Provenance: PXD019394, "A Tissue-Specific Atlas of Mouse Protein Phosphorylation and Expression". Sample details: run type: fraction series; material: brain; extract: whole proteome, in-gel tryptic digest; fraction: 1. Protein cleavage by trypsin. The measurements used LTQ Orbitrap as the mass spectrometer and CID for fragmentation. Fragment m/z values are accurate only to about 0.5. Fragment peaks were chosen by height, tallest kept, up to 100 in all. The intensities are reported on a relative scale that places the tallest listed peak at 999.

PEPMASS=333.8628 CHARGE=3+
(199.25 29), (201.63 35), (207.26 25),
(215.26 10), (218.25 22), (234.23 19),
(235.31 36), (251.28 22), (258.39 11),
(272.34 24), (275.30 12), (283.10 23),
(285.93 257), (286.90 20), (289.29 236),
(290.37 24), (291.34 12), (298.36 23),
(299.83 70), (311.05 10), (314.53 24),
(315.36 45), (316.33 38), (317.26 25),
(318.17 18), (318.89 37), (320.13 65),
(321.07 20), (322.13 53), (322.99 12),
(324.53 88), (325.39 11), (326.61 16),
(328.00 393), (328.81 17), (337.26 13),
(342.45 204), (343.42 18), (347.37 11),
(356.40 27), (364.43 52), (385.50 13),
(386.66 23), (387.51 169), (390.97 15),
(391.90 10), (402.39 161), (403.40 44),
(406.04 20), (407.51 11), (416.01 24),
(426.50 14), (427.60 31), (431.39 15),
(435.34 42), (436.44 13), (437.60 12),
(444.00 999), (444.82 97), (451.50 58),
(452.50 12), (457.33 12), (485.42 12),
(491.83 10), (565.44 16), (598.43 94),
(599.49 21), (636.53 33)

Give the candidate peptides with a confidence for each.
LLHAYINR - 99%

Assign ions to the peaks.
  199.25 a2
  218.25 b4 2+
  289.29 y2
  299.83 b5 2+
  318.89 y5 2+
  328.00 precursor-H2O 3+
  356.40 b6 2+
  364.43 b3
  387.51 y6 2+
  402.39 y3
  403.40 y3 13C
  435.34 b4
  436.44 b4 13C
  444.00 y7 2+
  598.43 b5
  599.49 b5 13C
  636.53 y5

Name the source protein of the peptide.
Lysosomal-trafficking regulator (Lyst, P97412), residues 2344 to 2351.